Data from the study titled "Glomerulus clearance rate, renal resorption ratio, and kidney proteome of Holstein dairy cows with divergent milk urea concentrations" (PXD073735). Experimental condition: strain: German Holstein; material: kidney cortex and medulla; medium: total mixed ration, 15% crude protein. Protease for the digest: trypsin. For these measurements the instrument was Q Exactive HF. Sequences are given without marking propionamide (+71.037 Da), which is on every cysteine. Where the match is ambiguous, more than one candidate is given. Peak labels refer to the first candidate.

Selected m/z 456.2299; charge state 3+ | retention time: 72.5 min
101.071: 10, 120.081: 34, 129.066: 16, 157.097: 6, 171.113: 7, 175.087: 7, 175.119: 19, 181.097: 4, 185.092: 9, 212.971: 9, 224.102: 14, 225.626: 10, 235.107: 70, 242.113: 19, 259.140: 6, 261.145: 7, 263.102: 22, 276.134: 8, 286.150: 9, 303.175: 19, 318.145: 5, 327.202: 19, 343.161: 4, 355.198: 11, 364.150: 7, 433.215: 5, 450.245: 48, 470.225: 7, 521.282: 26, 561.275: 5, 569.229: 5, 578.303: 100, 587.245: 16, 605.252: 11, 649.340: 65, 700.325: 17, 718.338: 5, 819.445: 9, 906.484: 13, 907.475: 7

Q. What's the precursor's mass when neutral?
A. Evaluating 3 × (m/z − 1.00728) gives 1365.668 Da.

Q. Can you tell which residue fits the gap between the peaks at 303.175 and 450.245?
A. The distance between the peaks is 147.070, which fits the residue mass of phenylalanine (F), 147.068.

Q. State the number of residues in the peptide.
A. The peptide is 13 residues long.

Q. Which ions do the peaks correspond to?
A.
175.119	y1
303.175	y2
450.245	y3
225.626	y3²⁺
521.282	y4
261.145	y4²⁺
578.303	y5
649.340	y6
819.445	y8
906.484	y9
263.102	b2
364.150	b3
605.252	b6
718.338	b7
286.150	y2-NH3
433.215	y3-NH3
561.275	y5-NH3
587.245	b6-H2O
700.325	b7-H2O
235.107	a2
129.066	int. AG
157.097	int. PS-CO
171.113	int. GI
185.092	int. PS
224.102	int. PSG-H2O
242.113	int. PSG
276.134	int. FQ
343.161	int. TPSG
355.198	int. PSGI
101.071	immonium Q
120.081	immonium F

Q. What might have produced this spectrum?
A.
- DFTPSGIAGAFQR (confidence 99%)